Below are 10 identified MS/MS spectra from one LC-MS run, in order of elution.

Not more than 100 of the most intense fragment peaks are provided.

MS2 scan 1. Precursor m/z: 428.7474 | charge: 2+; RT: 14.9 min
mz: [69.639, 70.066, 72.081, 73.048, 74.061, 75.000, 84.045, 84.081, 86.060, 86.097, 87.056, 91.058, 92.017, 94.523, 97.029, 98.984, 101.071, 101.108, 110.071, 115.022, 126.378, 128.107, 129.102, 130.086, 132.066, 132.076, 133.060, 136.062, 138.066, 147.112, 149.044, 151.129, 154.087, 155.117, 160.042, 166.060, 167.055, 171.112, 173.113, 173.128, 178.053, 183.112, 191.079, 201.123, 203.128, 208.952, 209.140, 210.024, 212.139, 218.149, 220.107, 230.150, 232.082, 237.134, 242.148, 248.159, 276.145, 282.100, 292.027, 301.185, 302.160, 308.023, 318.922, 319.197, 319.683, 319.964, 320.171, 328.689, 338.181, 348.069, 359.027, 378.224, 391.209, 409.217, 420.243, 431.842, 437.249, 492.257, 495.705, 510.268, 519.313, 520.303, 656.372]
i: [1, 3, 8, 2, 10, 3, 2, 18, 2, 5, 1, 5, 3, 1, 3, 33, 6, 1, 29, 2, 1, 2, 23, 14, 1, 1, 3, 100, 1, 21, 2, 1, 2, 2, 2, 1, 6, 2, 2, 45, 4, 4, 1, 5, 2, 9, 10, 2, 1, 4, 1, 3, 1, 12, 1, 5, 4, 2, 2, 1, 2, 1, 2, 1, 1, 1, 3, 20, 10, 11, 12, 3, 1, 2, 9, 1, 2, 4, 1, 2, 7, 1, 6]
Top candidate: TVHVTATK, 99%
Cleavages seen: 7 of 7
Precursor neutral mass: 855.480 Da
Peak assignments: 72.081 Imm-V | 74.061 a1 | 84.081 Imm-K-NH3 | 101.108 Imm-K | 110.071 Imm-H | 129.102 y1-H2O | 130.086 y1-NH3 | 147.112 y1 | 173.128 a2 | 183.112 b2-H2O | 201.123 b2 | 230.150 y2-H2O | 248.159 y2 | 301.185 y3-H2O | 319.197 y3 | 319.683 y6-H2O²⁺ | 320.171 b3-H2O | 328.689 y6²⁺ | 338.181 b3 | 378.224 y7²⁺ | 409.217 internal-HVTA | 420.243 y4 | 437.249 b4 | 519.313 y5 | 656.372 y6

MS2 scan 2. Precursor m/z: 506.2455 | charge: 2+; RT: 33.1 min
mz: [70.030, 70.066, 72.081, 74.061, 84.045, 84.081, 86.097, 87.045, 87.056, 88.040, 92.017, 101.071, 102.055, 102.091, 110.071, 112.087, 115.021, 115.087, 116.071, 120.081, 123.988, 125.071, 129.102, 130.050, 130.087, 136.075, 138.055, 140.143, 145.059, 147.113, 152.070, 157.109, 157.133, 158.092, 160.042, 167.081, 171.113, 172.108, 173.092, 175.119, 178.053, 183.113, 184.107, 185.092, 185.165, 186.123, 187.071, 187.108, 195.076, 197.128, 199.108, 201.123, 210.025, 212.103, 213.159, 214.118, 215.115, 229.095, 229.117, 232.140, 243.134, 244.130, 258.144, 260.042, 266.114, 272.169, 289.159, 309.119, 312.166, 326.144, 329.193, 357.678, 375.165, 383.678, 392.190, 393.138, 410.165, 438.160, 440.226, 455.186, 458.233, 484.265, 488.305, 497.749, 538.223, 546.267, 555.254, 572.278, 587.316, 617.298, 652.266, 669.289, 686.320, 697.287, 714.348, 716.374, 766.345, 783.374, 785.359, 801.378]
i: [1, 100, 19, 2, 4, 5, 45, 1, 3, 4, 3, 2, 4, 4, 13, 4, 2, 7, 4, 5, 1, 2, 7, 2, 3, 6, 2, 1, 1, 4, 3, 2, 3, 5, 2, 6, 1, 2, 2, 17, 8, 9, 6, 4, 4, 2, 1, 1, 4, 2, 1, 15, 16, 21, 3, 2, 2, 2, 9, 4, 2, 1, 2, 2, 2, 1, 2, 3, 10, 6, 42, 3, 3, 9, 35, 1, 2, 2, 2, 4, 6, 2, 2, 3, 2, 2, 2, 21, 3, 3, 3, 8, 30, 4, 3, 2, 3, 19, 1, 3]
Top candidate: LDPNNEPGR, 99%
Cleavages seen: 7 of 8
Precursor neutral mass: 1010.476 Da
Peak assignments: 70.066 Imm-P | 84.045 Imm-E-H2O | 86.097 Imm-L/I | 87.056 Imm-N | 88.040 Imm-D | 102.055 Imm-E | 112.087 Imm-R-NH3 | 157.109 y1-H2O | 158.092 y1-NH3 | 175.119 y1 | 184.107 internal-PN-CO | 201.123 a2 | 212.103 internal-PN | 215.115 y2-NH3 | 229.095 internal-NN | 229.117 b2 | 232.140 y2 | 312.166 y3-NH3 | 326.144 internal-PNN | 329.193 y3 | 383.678 y7-NH3²⁺ | 392.190 y7²⁺ | 440.226 y4-H2O | 455.186 internal-PNNE | 458.233 y4 | 555.254 y5-NH3 | 572.278 y5 | 669.289 y6-NH3 | 686.320 y6 | 766.345 y7-NH3 | 783.374 y7

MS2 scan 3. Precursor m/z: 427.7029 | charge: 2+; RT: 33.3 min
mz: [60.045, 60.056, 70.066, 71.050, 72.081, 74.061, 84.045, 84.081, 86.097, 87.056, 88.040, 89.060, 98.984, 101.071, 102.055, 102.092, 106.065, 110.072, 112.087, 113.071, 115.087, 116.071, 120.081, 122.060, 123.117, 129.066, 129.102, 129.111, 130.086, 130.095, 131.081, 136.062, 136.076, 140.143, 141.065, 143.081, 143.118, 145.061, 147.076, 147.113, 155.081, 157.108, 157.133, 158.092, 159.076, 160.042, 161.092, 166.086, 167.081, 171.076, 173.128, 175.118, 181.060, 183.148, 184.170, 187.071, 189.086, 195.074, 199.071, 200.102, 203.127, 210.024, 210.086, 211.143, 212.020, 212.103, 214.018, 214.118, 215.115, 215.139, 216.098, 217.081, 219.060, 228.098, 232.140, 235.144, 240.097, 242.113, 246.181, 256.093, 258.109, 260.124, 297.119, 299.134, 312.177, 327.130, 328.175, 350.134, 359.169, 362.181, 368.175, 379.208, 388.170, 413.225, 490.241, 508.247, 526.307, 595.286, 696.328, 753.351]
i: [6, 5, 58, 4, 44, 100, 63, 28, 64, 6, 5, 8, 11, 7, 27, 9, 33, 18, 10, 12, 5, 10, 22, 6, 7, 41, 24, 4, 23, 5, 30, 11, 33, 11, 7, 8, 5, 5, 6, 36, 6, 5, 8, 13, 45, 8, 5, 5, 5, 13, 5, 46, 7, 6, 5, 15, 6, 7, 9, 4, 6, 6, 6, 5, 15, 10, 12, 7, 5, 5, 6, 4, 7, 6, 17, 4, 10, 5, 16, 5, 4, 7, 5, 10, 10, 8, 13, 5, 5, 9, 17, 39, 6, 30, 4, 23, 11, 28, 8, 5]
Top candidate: TGTSEFGR, 99%
Cleavages seen: 7 of 7
Precursor neutral mass: 853.391 Da
Peak assignments: 60.045 Imm-S | 74.061 a1 | 84.045 Imm-E-H2O | 102.055 Imm-E | 112.087 Imm-R-NH3 | 120.081 Imm-F | 131.081 a2 | 141.065 b2-H2O | 157.108 y1-H2O | 158.092 y1-NH3 | 159.076 b2 | 175.118 y1 | 215.115 y2-NH3 | 232.140 y2 | 242.113 b3-H2O | 260.124 b3 | 362.181 y3-NH3 | 368.175 y7-H2O²⁺ | 379.208 y3 | 490.241 y4-H2O | 508.247 y4 | 595.286 y5 | 696.328 y6 | 753.351 y7

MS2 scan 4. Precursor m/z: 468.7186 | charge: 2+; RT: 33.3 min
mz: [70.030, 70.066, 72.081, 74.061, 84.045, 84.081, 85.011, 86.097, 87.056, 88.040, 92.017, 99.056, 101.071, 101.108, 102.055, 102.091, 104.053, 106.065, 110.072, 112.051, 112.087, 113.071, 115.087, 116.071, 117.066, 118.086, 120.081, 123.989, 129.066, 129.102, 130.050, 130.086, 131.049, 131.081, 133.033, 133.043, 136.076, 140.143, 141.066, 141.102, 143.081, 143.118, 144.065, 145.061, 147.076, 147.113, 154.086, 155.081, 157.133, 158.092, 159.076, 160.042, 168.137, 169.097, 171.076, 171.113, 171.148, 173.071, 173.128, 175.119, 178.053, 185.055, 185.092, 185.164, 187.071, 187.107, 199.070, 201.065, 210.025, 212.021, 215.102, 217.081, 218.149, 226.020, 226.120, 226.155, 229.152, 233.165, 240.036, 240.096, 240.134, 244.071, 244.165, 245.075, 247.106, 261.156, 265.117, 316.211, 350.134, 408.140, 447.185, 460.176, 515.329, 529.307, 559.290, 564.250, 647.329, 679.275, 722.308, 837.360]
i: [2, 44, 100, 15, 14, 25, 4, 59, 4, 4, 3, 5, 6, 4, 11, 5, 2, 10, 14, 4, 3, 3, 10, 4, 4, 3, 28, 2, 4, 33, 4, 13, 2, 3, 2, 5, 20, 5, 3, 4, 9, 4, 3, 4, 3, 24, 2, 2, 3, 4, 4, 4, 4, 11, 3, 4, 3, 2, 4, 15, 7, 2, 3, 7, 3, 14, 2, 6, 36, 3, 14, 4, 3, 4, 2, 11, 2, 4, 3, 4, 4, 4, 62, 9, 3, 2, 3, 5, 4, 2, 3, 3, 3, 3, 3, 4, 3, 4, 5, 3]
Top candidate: VDEYADPK, 90%
Cleavages seen: 4 of 7
Precursor neutral mass: 935.423 Da
Peak assignments: 70.066 Imm-P | 72.081 Imm-V | 84.045 Imm-E-H2O | 84.081 Imm-K-NH3 | 88.040 Imm-D | 101.108 Imm-K | 102.055 Imm-E | 129.102 y1-H2O | 130.086 y1-NH3 | 136.076 Imm-Y | 147.113 y1 | 187.107 a2 | 215.102 b2 | 226.155 y2-H2O | 244.165 y2 | 350.134 internal-YAD | 408.140 internal-DEY | 447.185 internal-YADP | 837.360 y7

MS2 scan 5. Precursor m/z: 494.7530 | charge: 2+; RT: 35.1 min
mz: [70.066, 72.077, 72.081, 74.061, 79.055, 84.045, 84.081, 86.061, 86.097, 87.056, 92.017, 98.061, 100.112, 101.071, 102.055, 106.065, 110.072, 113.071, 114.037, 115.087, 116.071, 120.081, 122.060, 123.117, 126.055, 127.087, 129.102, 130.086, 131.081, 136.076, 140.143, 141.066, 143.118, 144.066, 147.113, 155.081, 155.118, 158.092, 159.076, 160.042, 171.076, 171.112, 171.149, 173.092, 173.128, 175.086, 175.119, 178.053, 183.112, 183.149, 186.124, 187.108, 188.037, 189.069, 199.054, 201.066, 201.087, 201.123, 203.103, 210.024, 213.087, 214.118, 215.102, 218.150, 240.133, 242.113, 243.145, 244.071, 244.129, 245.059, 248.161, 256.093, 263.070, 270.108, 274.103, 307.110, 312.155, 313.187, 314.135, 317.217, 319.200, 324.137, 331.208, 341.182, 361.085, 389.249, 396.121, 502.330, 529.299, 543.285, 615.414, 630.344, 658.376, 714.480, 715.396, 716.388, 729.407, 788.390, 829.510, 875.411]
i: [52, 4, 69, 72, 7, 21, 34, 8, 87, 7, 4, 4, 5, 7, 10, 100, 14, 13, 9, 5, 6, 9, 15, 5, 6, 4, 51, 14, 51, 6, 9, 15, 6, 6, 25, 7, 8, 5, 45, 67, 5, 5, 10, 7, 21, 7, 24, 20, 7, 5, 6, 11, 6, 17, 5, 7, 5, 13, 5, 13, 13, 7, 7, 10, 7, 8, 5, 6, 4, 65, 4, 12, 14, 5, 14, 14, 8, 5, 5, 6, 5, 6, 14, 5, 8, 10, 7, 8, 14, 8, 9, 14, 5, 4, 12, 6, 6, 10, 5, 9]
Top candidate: TGDGPLEATK, 98%
Cleavages seen: 6 of 9
Precursor neutral mass: 987.491 Da
Peak assignments: 70.066 Imm-P | 74.061 a1 | 84.045 Imm-E-H2O | 84.081 Imm-K-NH3 | 86.097 Imm-L/I | 102.055 Imm-E | 129.102 y1-H2O | 130.086 y1-NH3 | 131.081 a2 | 141.066 b2-H2O | 147.113 y1 | 159.076 b2 | 248.161 y2 | 256.093 b3-H2O | 270.108 internal-DGP | 274.103 b3 | 319.200 y3 | 658.376 y6 | 715.396 y7

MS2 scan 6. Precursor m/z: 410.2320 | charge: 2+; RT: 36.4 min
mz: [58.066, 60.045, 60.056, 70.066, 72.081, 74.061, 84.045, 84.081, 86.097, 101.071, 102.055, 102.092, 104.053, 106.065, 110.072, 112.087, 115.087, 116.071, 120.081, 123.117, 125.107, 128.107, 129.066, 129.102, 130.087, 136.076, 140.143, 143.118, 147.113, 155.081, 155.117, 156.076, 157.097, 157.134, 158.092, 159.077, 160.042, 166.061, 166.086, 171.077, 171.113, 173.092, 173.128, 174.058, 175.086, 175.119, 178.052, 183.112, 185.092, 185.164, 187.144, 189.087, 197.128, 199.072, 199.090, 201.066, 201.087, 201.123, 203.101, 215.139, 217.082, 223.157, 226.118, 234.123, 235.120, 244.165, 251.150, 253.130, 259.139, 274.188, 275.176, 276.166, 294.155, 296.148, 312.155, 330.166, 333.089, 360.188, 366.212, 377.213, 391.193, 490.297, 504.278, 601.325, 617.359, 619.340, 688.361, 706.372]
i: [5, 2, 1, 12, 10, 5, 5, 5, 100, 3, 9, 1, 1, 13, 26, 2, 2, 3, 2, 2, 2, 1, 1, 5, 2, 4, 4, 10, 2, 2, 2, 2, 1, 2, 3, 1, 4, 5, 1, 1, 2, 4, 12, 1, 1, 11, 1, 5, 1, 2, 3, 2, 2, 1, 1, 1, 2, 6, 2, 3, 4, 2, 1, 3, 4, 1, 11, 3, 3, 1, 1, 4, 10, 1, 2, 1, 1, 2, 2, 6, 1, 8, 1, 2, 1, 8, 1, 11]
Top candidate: LSELTTR, 99%
Cleavages seen: 6 of 6
Precursor neutral mass: 818.449 Da
Peak assignments: 60.045 Imm-S | 74.061 Imm-T | 84.045 Imm-E-H2O | 86.097 Imm-L/I | 102.055 Imm-E | 112.087 Imm-R-NH3 | 158.092 y1-NH3 | 173.128 a2 | 175.119 y1 | 183.112 b2-H2O | 185.092 internal-TT-H2O | 187.144 internal-LT-CO | 189.087 internal-SE-CO | 197.128 internal-LT-H2O | 199.072 internal-SE-H2O | 201.123 b2 | 203.101 internal-TT | 215.139 internal-LT | 217.082 internal-SE | 259.139 y2-NH3 | 276.166 y2 | 312.155 b3-H2O | 330.166 b3 | 360.188 y3-NH3 | 377.213 y3 | 490.297 y4 | 601.325 y5-H2O | 619.340 y5 | 688.361 y6-H2O | 706.372 y6

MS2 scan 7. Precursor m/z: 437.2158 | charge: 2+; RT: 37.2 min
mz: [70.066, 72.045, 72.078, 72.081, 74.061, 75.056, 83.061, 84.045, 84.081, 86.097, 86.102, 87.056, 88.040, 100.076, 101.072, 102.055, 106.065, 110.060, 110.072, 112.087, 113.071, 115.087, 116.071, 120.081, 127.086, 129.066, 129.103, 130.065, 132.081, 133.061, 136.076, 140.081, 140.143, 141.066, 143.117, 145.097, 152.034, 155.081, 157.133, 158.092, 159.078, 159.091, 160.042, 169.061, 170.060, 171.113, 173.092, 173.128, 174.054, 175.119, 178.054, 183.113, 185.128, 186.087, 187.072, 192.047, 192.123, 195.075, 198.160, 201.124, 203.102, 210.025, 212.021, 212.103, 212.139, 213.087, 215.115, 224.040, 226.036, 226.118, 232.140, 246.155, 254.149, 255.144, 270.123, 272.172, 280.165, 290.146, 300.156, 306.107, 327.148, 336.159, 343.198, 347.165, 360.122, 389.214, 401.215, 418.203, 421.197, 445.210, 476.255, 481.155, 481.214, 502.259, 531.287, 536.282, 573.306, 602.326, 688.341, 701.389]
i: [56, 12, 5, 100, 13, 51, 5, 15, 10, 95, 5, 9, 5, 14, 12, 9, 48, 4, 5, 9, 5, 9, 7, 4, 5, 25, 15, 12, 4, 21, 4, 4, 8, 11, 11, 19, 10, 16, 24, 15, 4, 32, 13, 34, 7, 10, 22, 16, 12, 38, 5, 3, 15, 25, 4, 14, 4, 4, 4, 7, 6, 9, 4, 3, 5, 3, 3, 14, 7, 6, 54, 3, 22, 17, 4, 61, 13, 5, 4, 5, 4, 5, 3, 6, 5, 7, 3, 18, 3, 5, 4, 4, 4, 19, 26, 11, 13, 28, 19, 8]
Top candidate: GQWTEPR, 98%
Cleavages seen: 5 of 6
Precursor neutral mass: 872.417 Da
Peak assignments: 70.066 Imm-P | 74.061 Imm-T | 84.045 Imm-E-H2O | 101.072 Imm-Q | 102.055 Imm-E | 112.087 Imm-R-NH3 | 158.092 a2 | 159.091 Imm-W | 169.061 b2-NH3 | 175.119 y1 | 186.087 b2 | 255.144 y2-NH3 | 272.172 y2 | 336.159 y5-NH3²⁺ | 401.215 y3 | 502.259 y4 | 688.341 y5

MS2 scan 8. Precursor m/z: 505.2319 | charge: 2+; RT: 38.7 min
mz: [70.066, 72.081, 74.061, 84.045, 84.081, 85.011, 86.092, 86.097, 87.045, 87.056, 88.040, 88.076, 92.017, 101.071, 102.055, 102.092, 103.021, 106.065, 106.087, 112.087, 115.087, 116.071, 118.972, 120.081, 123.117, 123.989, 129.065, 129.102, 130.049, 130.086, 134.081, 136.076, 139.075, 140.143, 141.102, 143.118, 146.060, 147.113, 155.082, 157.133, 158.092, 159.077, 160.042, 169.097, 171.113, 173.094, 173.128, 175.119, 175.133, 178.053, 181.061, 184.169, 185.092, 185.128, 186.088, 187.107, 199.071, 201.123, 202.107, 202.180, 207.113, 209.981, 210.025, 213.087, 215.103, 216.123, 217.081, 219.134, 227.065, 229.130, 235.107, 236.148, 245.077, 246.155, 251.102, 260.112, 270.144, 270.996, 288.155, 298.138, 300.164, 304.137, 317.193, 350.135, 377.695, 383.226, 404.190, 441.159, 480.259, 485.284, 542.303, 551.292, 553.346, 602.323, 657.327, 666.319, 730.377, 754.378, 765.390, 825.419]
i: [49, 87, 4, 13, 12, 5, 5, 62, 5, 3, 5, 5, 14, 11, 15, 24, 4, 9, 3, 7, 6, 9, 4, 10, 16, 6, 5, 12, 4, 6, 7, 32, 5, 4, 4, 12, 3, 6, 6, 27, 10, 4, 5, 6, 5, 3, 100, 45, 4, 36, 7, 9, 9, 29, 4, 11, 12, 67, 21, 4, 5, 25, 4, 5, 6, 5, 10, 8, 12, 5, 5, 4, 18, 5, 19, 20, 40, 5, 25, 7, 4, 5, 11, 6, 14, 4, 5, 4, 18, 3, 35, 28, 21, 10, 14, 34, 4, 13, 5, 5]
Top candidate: EDVDAYAAR, 99%
Cleavages seen: 7 of 8
Precursor neutral mass: 1008.449 Da
Peak assignments: 72.081 Imm-V | 84.045 Imm-E-H2O | 88.040 Imm-D | 102.055 a1 | 112.087 Imm-R-NH3 | 136.076 Imm-Y | 158.092 y1-NH3 | 175.119 y1 | 217.081 a2 | 227.065 b2-H2O | 229.130 y2-NH3 | 245.077 b2 | 246.155 y2 | 300.164 y3-NH3 | 317.193 y3 | 350.135 internal-DAY | 441.159 b4-H2O | 480.259 y4 | 551.292 y5 | 666.319 y6 | 765.390 y7

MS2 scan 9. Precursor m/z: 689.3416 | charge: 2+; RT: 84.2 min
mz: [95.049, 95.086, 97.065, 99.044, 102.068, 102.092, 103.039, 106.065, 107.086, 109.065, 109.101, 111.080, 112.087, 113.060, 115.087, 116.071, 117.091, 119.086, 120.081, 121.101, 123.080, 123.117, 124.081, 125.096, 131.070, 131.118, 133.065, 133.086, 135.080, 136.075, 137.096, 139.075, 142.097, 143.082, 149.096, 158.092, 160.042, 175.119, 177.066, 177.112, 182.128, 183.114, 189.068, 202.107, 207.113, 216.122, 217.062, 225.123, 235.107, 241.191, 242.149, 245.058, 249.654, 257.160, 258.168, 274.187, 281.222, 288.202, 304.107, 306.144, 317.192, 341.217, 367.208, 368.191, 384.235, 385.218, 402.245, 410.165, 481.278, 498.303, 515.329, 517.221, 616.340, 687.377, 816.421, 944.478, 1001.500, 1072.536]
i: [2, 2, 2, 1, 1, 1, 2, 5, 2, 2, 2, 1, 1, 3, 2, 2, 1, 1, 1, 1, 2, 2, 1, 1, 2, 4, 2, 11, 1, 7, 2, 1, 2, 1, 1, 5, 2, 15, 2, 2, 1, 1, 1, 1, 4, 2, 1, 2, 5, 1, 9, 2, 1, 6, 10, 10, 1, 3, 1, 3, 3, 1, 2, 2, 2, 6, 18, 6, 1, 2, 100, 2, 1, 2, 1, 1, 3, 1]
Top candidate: YAAAGGAEAALDAAR, 99%
Cleavages seen: 9 of 14
Precursor neutral mass: 1376.669 Da
Peak assignments: 112.087 Imm-R-NH3 | 136.075 Imm-Y | 158.092 y1-NH3 | 175.119 y1 | 207.113 a2 | 235.107 b2 | 306.144 b3 | 317.192 y3 | 616.340 y6 | 687.377 y7 | 816.421 y8 | 944.478 y10 | 1001.500 y11 | 1072.536 y12

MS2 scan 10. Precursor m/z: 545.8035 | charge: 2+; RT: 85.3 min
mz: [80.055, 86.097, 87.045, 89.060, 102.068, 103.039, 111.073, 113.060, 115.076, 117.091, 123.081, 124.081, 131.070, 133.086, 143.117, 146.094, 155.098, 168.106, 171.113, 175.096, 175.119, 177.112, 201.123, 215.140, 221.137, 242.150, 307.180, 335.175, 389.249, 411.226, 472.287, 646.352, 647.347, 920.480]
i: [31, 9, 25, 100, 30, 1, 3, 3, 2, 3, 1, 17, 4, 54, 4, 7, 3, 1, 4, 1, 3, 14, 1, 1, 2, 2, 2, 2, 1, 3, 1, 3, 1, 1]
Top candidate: AVAAALQAGYR, 90%
Cleavages seen: 3 of 10
Precursor neutral mass: 1089.592 Da
Peak assignments: 86.097 Imm-L/I | 143.117 a2 | 171.113 b2 | 175.119 y1 | 242.150 b3 | 920.480 y9

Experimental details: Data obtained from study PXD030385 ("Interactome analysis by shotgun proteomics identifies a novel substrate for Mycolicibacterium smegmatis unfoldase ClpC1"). The sample was sourced from Mycolicibacterium smegmatis MC2 155. Protease used: trypsin. Instrument for these spectra: Q Exactive.